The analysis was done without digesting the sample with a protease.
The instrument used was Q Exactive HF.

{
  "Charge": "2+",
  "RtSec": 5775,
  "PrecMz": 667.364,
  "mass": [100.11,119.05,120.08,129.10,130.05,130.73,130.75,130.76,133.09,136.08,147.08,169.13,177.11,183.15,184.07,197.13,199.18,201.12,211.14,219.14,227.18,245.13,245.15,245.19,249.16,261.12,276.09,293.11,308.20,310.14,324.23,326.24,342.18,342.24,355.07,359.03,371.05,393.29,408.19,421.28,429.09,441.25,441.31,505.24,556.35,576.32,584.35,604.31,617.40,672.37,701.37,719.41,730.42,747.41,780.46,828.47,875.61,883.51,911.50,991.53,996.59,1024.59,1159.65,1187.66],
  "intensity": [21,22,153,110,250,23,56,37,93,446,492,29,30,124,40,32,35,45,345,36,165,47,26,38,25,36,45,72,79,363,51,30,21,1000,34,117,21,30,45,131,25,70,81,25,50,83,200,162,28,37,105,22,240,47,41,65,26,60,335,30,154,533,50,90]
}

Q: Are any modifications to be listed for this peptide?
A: No, nothing to report.

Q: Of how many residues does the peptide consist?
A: Its length is 11 residues.

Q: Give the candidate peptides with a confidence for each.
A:
1) YPFPVPPLLYQ [high, 99%]

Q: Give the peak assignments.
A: b(9) (1024.59), y(1) (147.08), immonium Y (136.08), y(2) (310.14), internal PL (211.14), b(8) (911.50), y(1)-NH3 (130.05), y(6) (730.42), internal PPLLY (584.35), internal LL (227.18), b(5) (604.31), a(9) (996.59), immonium F (120.08), internal PPLL (421.28), internal PL-CO (183.15), b(6) (701.37), b(10) (1187.66), a(5) (576.32), internal PPL (308.20), y(2)-NH3 (293.11), internal PFPV (441.25), a(8) (883.51), internal PLL (324.23), a(10) (1159.65), internal PF (245.13), b(3) (408.19), b(2) (261.12), internal LL-CO (199.18), internal PV (197.13), internal PV-CO (169.13), internal PVPPLL (617.40), b(4) (505.24), internal PFP (342.18)

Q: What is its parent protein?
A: Double-stranded RNA-binding protein Staufen homolog 1 (STAU1, O95793), residues 118 to 128.